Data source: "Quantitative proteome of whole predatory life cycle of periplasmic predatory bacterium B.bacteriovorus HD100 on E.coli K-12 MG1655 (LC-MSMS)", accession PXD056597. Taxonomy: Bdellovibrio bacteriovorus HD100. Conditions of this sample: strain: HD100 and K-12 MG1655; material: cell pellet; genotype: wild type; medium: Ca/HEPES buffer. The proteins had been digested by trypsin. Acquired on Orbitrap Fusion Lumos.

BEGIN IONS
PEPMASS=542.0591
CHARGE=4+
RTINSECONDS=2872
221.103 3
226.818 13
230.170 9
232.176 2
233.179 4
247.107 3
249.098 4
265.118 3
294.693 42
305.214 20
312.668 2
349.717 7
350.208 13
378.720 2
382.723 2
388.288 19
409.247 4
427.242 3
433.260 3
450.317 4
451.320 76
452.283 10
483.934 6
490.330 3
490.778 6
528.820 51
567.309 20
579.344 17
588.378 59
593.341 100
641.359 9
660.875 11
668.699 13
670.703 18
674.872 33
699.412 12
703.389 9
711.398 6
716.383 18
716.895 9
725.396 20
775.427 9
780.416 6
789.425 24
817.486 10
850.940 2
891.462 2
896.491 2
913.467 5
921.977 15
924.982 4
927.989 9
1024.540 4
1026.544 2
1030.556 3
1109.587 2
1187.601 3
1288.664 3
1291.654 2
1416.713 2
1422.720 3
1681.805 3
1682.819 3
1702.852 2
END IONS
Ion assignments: 451.320 (y1+ +K(tmtpro)), 588.378 (y2+ +H), 294.693 (y2++), 817.486 (y4+ +TQ), 409.247 (y4++), 490.778 (y5++ +Y), 1109.587 (y6+ +E), 452.283 (b1+ +(tmtpro)-F), 567.309 (b2+ +D), 528.820 (b4++ +GK(tmtpro)), 593.341 (b5++ +E), 674.872 (b6++ +Y), 725.396 (b7++ +T), 789.425 (b8++ +Q), 699.412 (y3-NH3+), 350.208 (y3-NH3++), 780.416 (b8-H2O++), 247.107 (internal-YT-H2O), 265.118 (internal-YT), 490.330 (internal-GK(tmtpro)), 305.214 (whole tag)
Best match: (tmtpro)-FDGK(tmtpro)EYTQHK(tmtpro)
Match probability: 0.99
Monoisotopic mass: 2164.2098 Da | Mass error: -1.2 ppm | Protein match: Putative sporulation protein R (Bd0231, Q6MR68) | Position in protein: 483-492 | Measured neutral mass: 2164.207 Da | Order not fixed by the main ion series: G3-K4